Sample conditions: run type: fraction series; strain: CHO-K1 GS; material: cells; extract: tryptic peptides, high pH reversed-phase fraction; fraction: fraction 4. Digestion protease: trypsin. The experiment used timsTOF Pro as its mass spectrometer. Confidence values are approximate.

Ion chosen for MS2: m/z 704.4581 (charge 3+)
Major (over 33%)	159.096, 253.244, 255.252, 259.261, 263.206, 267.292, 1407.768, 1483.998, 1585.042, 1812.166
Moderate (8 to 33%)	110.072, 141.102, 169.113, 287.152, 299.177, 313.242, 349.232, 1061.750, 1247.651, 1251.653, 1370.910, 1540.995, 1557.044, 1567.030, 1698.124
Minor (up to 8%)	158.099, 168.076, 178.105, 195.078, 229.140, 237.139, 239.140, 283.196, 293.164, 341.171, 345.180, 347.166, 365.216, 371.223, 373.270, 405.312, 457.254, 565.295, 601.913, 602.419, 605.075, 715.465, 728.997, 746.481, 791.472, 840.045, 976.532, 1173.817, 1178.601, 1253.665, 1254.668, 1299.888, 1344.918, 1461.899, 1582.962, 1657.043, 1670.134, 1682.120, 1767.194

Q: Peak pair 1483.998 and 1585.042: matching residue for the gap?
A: The gap is 101.044, which matches threonine (T), residue mass 101.048.

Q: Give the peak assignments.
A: 601.913 = b5 2+; 1370.910 = b7; 1483.998 = b8; 1585.042 = b9; 1698.124 = b10; 1812.166 = b11; 1567.030 = b9-H2O; 1557.044 = a9; 1670.134 = a10

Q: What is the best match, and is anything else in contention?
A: [+304.2071]-RK[+304.2071]PVLPALTINPAI
Conf.: 90%